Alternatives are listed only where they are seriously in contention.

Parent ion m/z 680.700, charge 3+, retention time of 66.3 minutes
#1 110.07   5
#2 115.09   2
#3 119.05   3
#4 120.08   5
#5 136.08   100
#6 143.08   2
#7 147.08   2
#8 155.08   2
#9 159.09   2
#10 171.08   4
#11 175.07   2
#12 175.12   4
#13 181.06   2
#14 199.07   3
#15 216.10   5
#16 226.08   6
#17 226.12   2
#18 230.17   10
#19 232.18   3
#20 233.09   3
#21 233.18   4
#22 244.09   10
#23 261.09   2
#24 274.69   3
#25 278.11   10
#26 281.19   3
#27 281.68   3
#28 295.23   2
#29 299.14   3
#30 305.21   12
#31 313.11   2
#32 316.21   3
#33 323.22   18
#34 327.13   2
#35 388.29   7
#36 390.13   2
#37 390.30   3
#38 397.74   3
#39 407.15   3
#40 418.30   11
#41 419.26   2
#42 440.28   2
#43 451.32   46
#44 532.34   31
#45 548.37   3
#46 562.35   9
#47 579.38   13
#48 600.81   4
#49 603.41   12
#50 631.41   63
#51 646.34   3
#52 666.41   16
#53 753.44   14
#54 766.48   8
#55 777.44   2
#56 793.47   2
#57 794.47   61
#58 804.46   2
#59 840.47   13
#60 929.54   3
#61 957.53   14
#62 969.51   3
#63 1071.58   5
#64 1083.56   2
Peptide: [TMTpro]-INVYYNESSSQK[TMTpro]
How sure: confident
Runners-up: nothing close
Modifications: a TMTpro tag on the N-terminus and a TMTpro tag on K12
Theoretical neutral mass: 2039.0821 Da
Intensity explained: 80%
Backbone bonds with an ion: 11 of 11
Source protein: Tubulin beta-6 chain (TUBB6, Q9BUF5)
Protein positions: 47-58
Taxon: Homo sapiens
Residues whose order the peaks leave open: none
Peak identities: 136.08 imm. Y, 631.41 b3, 794.47 b4, 451.32 y1, 532.34 b2, 666.41 y3, 753.44 y4, 957.53 b5, 840.47 y5, 579.38 y2, 305.21 cleaved tag, 603.41 a3, 418.30 b1, 244.09 int NE, 278.11 int YN, 562.35 y2-NH3, 766.48 a4, 226.08 int NE-H2O, 1071.58 b6, 216.10 int SQ, 929.54 a5, 299.14 int YY-CO, 281.68 y2-NH3(2+), 407.15 int YNE, 969.51 y6, 390.30 a1, 1083.56 y7, 175.07 int SS, 147.08 int SS-CO, 777.44 b4-NH3, 327.13 int YY

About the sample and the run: Sample source (organism): Homo sapiens. Proteolysis: trypsin. Tandem mass spectra were obtained on Orbitrap Exploris 480 by means of HCD fragmentation.